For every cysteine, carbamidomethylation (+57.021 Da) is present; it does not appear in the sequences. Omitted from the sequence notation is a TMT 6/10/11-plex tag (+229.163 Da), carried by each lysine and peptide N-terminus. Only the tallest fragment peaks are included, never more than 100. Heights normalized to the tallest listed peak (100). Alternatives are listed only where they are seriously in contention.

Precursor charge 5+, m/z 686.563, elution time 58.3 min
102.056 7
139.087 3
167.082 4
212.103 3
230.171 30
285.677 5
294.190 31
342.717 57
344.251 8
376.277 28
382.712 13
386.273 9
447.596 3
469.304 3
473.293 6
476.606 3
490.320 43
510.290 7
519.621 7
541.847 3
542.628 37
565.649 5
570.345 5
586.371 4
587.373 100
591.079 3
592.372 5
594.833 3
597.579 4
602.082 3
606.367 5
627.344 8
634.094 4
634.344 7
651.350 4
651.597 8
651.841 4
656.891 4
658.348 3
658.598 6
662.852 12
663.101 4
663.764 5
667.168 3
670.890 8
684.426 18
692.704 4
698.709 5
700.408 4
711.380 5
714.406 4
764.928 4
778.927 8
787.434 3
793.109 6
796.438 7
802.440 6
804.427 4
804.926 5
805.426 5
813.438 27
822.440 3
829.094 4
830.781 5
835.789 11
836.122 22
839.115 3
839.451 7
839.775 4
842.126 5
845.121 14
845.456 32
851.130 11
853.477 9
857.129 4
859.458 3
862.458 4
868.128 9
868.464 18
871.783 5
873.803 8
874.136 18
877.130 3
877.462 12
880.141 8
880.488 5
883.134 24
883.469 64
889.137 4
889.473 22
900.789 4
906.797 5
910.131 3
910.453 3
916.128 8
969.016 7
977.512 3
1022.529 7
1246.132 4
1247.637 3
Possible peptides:
1) RPNKQEESES[Phospho]PVDRPLTENPPNK (confidence 99%)
Modifications: phosphorylation on S10
Monoisotopic mass: 3427.7705 Da
Explained intensity: 42%
Bonds covered: 11 of 22
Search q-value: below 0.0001
Species: Mus musculus
Measured neutral mass: 3427.779 Da
Residues whose order the peaks leave open: P2-Q5, P11-N19
Ions assigned: 102.06 (E immonium), 230.17 (cleaved tag), 285.68 (y3-NH3^2), 294.19 (y3^2), 342.72 (y4^2), 376.28 (y1), 386.27 (b1), 447.60 (b7^3), 469.30 (b4-NH3^2), 473.29 (y2-NH3), 476.61 (b8^3), 490.32 (y2), 519.62 (b9^3), 541.85 (b5^2), 570.35 (y3-NH3), 587.37 (y3), 606.37 (b6^2), 670.89 (b7^2), 684.43 (y4), 714.41 (b8^2), 778.93 (b9^2), 796.44 (y12-NH3^2), 813.44 (b10-H3PO4^2), 853.48 (y13^2), 969.02 (b13-H3PO4^2)

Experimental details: Source species: Mus musculus. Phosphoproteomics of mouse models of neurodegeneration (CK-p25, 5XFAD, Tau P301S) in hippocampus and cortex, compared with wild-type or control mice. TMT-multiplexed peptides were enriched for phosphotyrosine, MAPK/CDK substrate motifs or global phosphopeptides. Sample details: method: TMT labelled, phosphopeptide enrichment, LC-MS/MS. Proteins were proteolysed with trypsin. Precursor fragmentation: HCD.